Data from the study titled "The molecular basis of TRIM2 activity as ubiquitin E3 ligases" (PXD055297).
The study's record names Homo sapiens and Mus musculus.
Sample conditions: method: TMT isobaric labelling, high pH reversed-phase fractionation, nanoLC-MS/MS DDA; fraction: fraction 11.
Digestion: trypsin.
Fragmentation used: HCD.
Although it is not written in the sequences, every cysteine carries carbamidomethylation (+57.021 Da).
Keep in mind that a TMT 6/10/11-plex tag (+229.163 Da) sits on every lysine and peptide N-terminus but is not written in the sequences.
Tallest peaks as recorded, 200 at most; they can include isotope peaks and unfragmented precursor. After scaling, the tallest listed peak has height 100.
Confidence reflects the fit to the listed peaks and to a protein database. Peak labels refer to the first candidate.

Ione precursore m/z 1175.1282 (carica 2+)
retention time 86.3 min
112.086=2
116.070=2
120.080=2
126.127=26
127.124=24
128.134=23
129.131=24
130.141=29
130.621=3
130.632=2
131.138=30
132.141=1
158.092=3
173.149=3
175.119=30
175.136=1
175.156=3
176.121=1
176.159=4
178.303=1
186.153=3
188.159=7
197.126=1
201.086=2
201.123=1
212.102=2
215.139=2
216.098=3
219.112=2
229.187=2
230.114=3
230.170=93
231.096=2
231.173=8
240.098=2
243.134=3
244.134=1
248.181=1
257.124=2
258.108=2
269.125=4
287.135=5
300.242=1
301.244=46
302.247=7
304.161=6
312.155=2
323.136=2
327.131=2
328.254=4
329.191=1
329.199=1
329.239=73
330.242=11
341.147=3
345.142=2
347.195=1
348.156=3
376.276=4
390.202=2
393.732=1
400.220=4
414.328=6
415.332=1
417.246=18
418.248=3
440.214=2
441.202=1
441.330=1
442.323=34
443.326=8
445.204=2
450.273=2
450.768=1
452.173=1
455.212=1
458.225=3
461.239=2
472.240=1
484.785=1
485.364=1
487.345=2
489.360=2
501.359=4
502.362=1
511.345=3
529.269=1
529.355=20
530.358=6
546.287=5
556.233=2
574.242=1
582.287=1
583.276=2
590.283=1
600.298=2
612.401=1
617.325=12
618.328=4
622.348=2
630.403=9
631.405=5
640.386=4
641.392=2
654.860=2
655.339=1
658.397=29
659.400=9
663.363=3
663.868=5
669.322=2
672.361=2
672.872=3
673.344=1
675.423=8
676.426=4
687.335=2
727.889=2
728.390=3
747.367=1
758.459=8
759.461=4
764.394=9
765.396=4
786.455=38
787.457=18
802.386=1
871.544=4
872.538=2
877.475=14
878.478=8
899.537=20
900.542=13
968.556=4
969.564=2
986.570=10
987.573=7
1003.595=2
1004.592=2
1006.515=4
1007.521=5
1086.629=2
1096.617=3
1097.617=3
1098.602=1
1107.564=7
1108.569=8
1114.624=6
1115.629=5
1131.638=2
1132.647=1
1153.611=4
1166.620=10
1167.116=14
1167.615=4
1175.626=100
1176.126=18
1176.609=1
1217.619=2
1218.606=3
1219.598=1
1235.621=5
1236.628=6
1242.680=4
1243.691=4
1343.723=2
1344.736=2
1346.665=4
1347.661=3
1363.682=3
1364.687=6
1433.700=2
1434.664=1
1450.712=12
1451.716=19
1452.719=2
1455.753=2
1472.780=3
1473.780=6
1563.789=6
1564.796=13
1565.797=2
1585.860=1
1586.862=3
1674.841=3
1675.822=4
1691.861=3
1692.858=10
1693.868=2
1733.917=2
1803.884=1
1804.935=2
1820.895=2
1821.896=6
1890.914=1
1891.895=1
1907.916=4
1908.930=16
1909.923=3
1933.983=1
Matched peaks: 112.086: imm R-NH3; 120.080: imm F; 126.127: reporter ion; 127.124: reporter ion; 128.134: reporter ion; 129.131: reporter ion; 130.141: reporter ion; 131.138: reporter ion; 132.141: reporter ion iso1; 158.092: y1-NH3; 175.119: y1; 176.121: y1 iso1; 201.086: int. AE; 201.123: int. LS; 212.102: int. QT-H2O; 215.139: int. EL-CO; 216.098: int. SQ; 219.112: int. FA; 230.114: int. QT; 230.170: tag ion; 231.096: int. TE; 231.173: tag ion iso1; 240.098: int. EQ-H2O; 243.134: int. EL; 257.124: int. QQ; 258.108: int. EQ; 287.135: y2-NH3; 301.244: a1; 302.247: a1 iso1; 304.161: y2; 327.131: int. SEQ-H2O; 329.239: b1; 330.242: b1 iso1; 345.142: int. SEQ; 348.156: int. FAE; 390.202: int. ELF; 400.220: y3-NH3; 414.328: a2; 415.332: a2 iso1; 417.246: y3; 418.248: y3 iso1; 442.323: b2; 443.326: b2 iso1; 445.204: int. SQQT; 458.225: int. LSEQ; 461.239: int. ELFA; 472.240: int. QTEL; 501.359: a3; 502.362: a3 iso1; 511.345: b3-H2O; 529.355: b3; 530.358: b3 iso1; 546.287: y4; 600.298: y5-NH3; 617.325: y5; 618.328: y5 iso1; 630.403: a4; 631.405: a4 iso1; 640.386: b4-H2O; 641.392: b4-H2O iso1; 658.397: b4; 659.400: b4 iso1; 673.344: y11-H2O++; 747.367: y6-NH3; 758.459: a5; 759.461: a5 iso1; 764.394: y6; 765.396: y6 iso1; 786.455: b5; 787.457: b5 iso1; 871.544: a6; 877.475: y7; 878.478: y7 iso1; 899.537: b6; 900.542: b6 iso1; 968.556: b7-H2O; 969.564: b7-H2O iso1; 986.570: b7; 987.573: b7 iso1; 1006.515: y8; 1007.521: y8 iso1; 1086.629: a8; 1096.617: b8-H2O; 1097.617: b8-H2O iso1; 1107.564: y9; 1108.569: y9 iso1; 1114.624: b8; 1115.629: b8 iso1; 1166.620: p-NH3++; 1167.116: p-NH3++ iso1; 1167.615: p-NH3++ iso2; 1217.619: y10-H2O; 1218.606: y10-NH3; 1235.621: y10; 1236.628: y10 iso1; 1242.680: b9; 1243.691: b9 iso1; 1343.723: b10; 1344.736: b10 iso1; 1346.665: y11-NH3; 1347.661: y11-NH3 iso1; 1363.682: y11; 1433.700: y12-NH3; 1450.712: y12; 1451.716: y12 iso1; 1452.719: y12 iso2; 1455.753: b11-NH3; 1472.780: b11; 1563.789: y13; 1585.860: b12; 1586.862: b12 iso1; 1674.841: y14-NH3; 1691.861: y14; 1803.884: y15-NH3; 1820.895: y15; 1890.914: y16-NH3; 1907.916: y16
Best match: VLSEQLSQQTELFAEIER (99%)
Calculated mass: 2348.2426 Da
Bonds covered: 17 of 17
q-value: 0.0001
Protein: Microtubule-actin cross-linking factor 1, isoforms 1/2/3/4 (Macf1, Q9QXZ0)
Residues: 1311-1328
Taxon: Mus musculus
Neutral mass: 2348.242 Da